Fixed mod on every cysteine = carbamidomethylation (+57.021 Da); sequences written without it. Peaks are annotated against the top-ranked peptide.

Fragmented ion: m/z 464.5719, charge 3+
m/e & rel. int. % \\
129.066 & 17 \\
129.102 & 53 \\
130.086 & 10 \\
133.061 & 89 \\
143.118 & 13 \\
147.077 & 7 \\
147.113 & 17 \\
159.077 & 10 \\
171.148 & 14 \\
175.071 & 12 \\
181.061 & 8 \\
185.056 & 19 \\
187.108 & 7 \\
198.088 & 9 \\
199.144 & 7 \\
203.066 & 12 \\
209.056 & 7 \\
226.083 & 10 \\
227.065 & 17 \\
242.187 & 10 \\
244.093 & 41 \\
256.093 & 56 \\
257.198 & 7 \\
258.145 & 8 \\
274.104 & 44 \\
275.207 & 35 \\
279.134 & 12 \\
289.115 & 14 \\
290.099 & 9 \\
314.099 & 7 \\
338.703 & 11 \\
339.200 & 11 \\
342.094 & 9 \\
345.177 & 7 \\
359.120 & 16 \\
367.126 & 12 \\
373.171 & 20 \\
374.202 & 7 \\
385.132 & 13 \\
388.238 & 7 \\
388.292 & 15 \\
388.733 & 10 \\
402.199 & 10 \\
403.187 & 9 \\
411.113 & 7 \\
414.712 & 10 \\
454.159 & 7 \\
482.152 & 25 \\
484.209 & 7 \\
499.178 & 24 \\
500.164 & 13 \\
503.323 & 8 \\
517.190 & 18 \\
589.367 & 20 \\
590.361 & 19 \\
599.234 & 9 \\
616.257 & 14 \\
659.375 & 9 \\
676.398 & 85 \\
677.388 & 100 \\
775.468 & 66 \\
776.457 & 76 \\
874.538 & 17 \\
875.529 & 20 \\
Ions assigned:
  129.102 y1-H2O
  130.086 y1-NH3
  147.113 y1
  226.083 b2-H2O
  227.065 b2-NH3
  244.093 b2
  256.093 internal-DSA-H2O
  257.198 y2-H2O
  258.145 internal-SAV
  274.104 internal-DSA
  275.207 y2
  290.099 internal-SSN[Deamidated]
  339.200 y6^2
  342.094 b3-NH3
  359.120 b3
  373.171 internal-DSAV
  388.292 y3
  388.733 y7^2
  403.187 internal-SSN[Deamidated]I
  499.178 b5-H2O
  500.164 b5-NH3
  503.323 y4
  517.190 b5
  590.361 y5
  599.234 b6-NH3
  616.257 b6
  659.375 y6-H2O
  677.388 y6
  776.457 y7
  875.529 y8
Assignment: DQDSAVVSSN[Deamidated]IKK (0.98)
Modifications: deamidation on N10 | Chemical formula: C57H98N16O24 | Calculated monoisotopic mass: 1390.6940 Da | Matched intensity: 55% | Bond coverage: 10 of 12 | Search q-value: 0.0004 | Neutral mass: 1390.694 Da | Residues whose order the peaks leave open: D1-Q2, S4-A5

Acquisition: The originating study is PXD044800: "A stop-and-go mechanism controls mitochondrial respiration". The sample was sourced from Saccharomyces cerevisiae. Experimental condition: material: mitochondria. The peptides result from digestion with trypsin. Which instrument? Orbitrap Exploris 480.